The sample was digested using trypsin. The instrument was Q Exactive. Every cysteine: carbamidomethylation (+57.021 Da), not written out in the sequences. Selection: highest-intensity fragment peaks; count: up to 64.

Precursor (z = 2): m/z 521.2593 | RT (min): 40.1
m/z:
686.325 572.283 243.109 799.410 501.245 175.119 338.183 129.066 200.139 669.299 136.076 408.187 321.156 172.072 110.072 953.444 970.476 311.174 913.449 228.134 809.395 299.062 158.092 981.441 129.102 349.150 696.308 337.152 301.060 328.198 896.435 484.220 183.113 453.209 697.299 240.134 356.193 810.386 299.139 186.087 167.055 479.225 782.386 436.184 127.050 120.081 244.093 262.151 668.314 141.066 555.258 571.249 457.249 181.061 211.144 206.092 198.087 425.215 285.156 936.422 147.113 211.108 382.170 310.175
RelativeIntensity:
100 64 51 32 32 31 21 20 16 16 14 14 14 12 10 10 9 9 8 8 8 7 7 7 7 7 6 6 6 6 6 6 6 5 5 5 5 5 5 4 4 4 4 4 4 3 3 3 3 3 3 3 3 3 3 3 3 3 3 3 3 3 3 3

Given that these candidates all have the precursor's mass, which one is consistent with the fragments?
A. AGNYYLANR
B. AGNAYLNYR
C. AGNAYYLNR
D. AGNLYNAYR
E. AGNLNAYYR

E, i.e. AGNLNAYYR.

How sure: 99%
Assigned peaks:
mz,ion
129.066,b2
136.076,immonium Y
158.092,y1-NH3
172.072,GN internal
175.119,y1
186.087,NA internal
200.139,NL-CO internal
228.134,NL internal
243.109,b3
285.156,GNL internal
321.156,y2-NH3
328.198,a4
338.183,y2
349.150,NAY internal
356.193,b4
453.209,b5-NH3
484.220,y3-NH3
501.245,y3
555.258,y4-NH3
572.283,y4
669.299,y5-NH3
686.325,y5
782.386,y6-NH3
799.410,y6
913.449,y7
953.444,y8-NH3
970.476,y8